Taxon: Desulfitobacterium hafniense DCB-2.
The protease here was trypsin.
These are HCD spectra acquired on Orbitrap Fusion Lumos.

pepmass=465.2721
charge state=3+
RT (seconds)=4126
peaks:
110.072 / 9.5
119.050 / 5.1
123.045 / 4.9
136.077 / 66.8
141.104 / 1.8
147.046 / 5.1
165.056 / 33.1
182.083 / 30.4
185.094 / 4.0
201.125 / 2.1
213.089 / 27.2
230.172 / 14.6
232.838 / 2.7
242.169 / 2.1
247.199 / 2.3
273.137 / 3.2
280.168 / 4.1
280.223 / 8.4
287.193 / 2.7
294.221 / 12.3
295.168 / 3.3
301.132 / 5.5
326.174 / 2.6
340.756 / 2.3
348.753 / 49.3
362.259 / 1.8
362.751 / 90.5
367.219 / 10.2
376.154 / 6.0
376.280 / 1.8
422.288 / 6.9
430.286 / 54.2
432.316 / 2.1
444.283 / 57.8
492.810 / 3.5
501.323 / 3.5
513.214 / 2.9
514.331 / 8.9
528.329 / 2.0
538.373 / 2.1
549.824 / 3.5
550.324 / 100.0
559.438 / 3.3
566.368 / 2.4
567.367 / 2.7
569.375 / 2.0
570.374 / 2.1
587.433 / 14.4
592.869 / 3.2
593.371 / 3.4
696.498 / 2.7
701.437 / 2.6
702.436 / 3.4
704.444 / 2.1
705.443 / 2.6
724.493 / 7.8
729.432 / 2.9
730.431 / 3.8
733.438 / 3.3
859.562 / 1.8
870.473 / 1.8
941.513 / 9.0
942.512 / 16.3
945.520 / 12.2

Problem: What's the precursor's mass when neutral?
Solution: Neutral mass = 3 × (m/z − 1.00728) = 1392.794 Da.

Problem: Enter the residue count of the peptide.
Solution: 7 residues.

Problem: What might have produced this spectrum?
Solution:
1. (+229.16)-K(+229.16)HYPDLY (prob. 0.98)

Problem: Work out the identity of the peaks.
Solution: 110.07 Imm-H | 136.08 Imm-Y | 182.08 y1 | 185.09 int. PD-CO | 213.09 int. PD | 230.17 intact tag | 273.14 int. HY-CO | 294.22 b1²⁺ | 295.17 y2 | 301.13 int. HY | 326.17 int. PDL | 362.75 b2²⁺ | 376.15 int. YPD | 444.28 b3²⁺ | 492.81 b4²⁺ | 513.21 int. HYPD | 550.32 b5²⁺ | 559.44 a1 | 587.43 b1 | 696.50 a2 | 724.49 b2 | 859.56 a3

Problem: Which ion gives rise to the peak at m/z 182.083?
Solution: m/z 182.083: y1, the last residue (Y), charge 1+.

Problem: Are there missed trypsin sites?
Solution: Missed cleavage count: 1; located after K1.

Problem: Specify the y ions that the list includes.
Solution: y1 and y2.

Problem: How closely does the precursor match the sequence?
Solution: The computed m/z is 465.2675; the error is therefore +9.8 ppm.